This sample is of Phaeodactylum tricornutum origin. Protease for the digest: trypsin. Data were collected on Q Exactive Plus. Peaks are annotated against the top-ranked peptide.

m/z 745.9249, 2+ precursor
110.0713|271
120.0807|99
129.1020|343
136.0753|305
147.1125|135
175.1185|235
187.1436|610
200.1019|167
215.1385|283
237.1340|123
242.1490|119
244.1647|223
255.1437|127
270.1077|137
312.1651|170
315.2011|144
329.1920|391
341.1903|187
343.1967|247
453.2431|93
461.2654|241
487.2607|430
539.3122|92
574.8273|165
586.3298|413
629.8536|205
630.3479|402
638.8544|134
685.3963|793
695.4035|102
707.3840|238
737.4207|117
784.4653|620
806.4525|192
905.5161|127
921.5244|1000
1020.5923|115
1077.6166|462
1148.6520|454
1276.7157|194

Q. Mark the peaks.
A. Imm-H at 110.07; y1+ at 175.12; a2+ at 187.14; internal QA at 200.10; b2+ at 215.14; internal VH at 237.13; internal LQ at 242.15; y3-NH3+ at 312.17; a3+ at 315.20; y3+ at 329.19; b3+ at 343.20; b5-H2O+ at 453.24; y9++ at 461.27; y5+ at 487.26; y11++ at 539.31; y12++ at 574.83; y6+ at 586.33; y13-H2O++ at 629.85; y13++ at 638.85; y7+ at 685.40; y14++ at 695.40; b7+ at 707.38; y8+ at 784.47; b8+ at 806.45; b9+ at 905.52; y9+ at 921.52; y10+ at 1020.59; y11+ at 1077.62; y12+ at 1148.65; y13+ at 1276.72

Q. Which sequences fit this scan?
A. TLQAGVHVVVGTPGR
Confidence: 0.99

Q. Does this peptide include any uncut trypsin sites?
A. No.

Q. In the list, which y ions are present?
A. y1, y3, y5, y6, y7, y8, y9, y10, y11, y12, y13 and y14.

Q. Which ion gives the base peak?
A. That's y9+ at m/z 921.5244, in other words the last 9 residues (HVVVGTPGR), charge 1+.